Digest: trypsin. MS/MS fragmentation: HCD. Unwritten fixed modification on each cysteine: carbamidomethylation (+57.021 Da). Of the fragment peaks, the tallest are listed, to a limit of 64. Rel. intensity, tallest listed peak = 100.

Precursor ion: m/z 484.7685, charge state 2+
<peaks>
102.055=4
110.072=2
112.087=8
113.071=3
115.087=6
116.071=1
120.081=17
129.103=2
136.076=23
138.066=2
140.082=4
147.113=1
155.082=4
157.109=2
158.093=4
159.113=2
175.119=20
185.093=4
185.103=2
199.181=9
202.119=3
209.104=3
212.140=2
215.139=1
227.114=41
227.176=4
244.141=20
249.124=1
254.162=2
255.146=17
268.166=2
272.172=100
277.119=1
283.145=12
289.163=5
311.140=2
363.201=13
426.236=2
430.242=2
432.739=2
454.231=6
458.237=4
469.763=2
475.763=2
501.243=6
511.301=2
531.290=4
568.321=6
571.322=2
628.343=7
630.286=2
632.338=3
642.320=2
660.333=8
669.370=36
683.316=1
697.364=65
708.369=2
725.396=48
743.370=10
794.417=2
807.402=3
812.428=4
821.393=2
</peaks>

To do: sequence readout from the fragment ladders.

The 2+ precursor at m/z 484.7685 corresponds to a neutral mass of 967.522 Da.

Series: y; read from: C-terminus; start: water plus a proton (19.018):
y1 175.119: +156.101 = R
y2 272.172: +97.053 = P
y 458.237: +186.065 = possibly W, or A + D, or E + G
y 571.322: +113.085 = L/I
y 628.343: +57.021 = G
y 725.396: +97.053 = P
Last y ion to whole peptide (MH+): 243.13 = possibly D + K, or R + S

b series, read from the N-terminus, beginning at a proton (1.007):
b2 244.141: +243.134 = possibly D + K, or R + S
b 511.301: +267.160 = a stretch of undetermined residues
b 568.321: +57.020 = G
b 697.364: +129.043 = E
b 794.417: +97.053 = P
How far from the last b ion to MH+ minus water? 156.10 = R

Together the steps give <gap 243.134>PGLGEPR, with each open stretch written as its mass. L stands for leucine or isoleucine, which have the same mass.

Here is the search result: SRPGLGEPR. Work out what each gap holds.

243.134 Da is SR, whose residues add up to 243.133.
Its calculated mass is 967.520 Da, and the precursor gives 967.522.

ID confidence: near certain, 99%
Fragment assignments: 102.055 Imm-E | 112.087 Imm-R-NH3 | 155.082 internal-PG | 157.109 y1-H2O | 158.093 y1-NH3 | 175.119 y1 | 227.114 b2-NH3 | 244.141 b2 | 254.162 y2-H2O | 255.146 y2-NH3 | 268.166 internal-PGL | 272.172 y2 | 363.201 y7++ | 432.739 y8-NH3++ | 454.231 internal-PGLGE | 458.237 y4 | 475.763 precursor-H2O++ | 511.301 b5 | 568.321 b6 | 571.322 y5 | 628.343 y6 | 669.370 a7 | 697.364 b7 | 708.369 y7-NH3 | 725.396 y7 | 794.417 b8